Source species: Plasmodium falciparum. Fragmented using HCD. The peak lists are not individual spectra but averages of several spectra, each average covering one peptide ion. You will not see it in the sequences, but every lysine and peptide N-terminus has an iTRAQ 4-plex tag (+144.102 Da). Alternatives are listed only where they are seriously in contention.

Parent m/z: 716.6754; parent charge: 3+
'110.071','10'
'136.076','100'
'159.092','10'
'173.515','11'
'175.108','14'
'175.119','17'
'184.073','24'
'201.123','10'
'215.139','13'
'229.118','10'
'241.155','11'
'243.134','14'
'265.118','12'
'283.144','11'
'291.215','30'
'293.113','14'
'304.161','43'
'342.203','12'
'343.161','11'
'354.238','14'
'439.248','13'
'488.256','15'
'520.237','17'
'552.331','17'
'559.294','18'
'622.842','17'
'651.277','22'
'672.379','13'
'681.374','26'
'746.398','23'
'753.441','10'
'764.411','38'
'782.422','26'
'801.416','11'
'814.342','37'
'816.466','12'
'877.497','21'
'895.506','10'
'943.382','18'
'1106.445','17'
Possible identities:
1) FFLETLFYEYMTDER (confidence 0.99)
Modified residues: only the fixed ones | Monoisotopic mass: 2147.0043 Da | Cleavages seen: 12 of 14 | Protein match: Leucine aminopeptidase (LAP, Q8IL11) | Position in protein: 237-251 | Order not fixed by the main ion series: F1-F2, T12-D13
Peak assignments:
'110.071','10' "none"
'136.076','100' "Imm-Y"
'159.092','10' "none"
'173.515','11' "none"
'175.108','14' "none"
'175.119','17' "y1"
'184.073','24' "none"
'201.123','10' "none"
'215.139','13' "int(TL)"
'229.118','10' "none"
'241.155','11' "none"
'243.134','14' "int(LE)"
'265.118','12' "int(YE-CO)"
'283.144','11' "none"
'291.215','30' "none"
'293.113','14' "int(YE)"
'304.161','43' "y2"
'342.203','12' "none"
'343.161','11' "none"
'354.238','14' "none"
'439.248','13' "b2"
'488.256','15' "none"
'520.237','17' "y4"
'552.331','17' "b3"
'559.294','18' "none"
'622.842','17' "none"
'651.277','22' "y5"
'672.379','13' "none"
'681.374','26' "b4"
'746.398','23' "none"
'753.441','10' "none"
'764.411','38' "b5-H2O"
'782.422','26' "b5"
'801.416','11' "none"
'814.342','37' "y6"
'816.466','12' "none"
'877.497','21' "b6-H2O"
'895.506','10' "b6"
'943.382','18' "y7"
'1106.445','17' "y8"